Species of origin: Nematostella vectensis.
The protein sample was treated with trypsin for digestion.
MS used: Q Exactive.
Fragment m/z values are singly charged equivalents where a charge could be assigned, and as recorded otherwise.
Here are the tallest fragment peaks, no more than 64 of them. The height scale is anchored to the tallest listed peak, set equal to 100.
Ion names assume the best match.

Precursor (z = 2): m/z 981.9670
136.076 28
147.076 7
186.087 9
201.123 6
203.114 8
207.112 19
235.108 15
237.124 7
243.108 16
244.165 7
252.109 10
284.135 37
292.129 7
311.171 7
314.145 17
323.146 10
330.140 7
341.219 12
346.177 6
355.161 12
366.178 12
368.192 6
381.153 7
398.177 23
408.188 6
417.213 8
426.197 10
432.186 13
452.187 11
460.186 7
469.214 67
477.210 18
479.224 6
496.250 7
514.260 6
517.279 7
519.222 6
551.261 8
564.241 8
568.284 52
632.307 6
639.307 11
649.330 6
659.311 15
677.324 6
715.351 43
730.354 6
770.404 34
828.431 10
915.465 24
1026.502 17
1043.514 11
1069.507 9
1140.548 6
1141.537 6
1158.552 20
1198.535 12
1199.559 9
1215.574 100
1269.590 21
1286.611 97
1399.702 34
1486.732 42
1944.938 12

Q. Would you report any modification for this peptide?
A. The answer is no.

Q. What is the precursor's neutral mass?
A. (m/z − 1.00728) × 2 = 1961.919 Da.

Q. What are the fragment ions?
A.
- 147.076: y1
- 284.135: y2
- 398.177: y3
- 469.214: y4
- 568.284: y5
- 715.351: y6
- 828.431: y7
- 915.465: y8
- 1158.552: y10
- 1215.574: y11
- 1286.611: y12
- 1399.702: y13
- 1486.732: y14
- 235.108: b2
- 292.129: b3
- 477.210: b5
- 564.241: b6
- 677.324: b7
- 381.153: y3-17
- 452.187: y4-17
- 551.261: y5-17
- 1026.502: y9-17
- 1140.548: y10-18
- 1269.590: y12-17
- 460.186: b5-17
- 659.311: b7-18
- 730.354: b8-18
- 207.112: a2
- 649.330: a7
- 186.087: int GQ
- 201.123: int SL
- 243.108: int GGQ
- 252.109: int NH
- 314.145: int AGGQ
- 323.146: int ANH
- 330.140: int GGQS
- 136.076: imm(Y)

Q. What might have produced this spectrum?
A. YAGGQSLAGDQSLFVANHQ
Reliability: firm, 99%

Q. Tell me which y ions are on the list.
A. y1, y2, y3, y4, y5, y6, y7, y8, y10, y11, y12, y13 and y14.

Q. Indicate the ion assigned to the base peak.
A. m/z 1215.574 is labelled y11, which refers to the last 11 residues (GDQSLFVANHQ), charge 1+.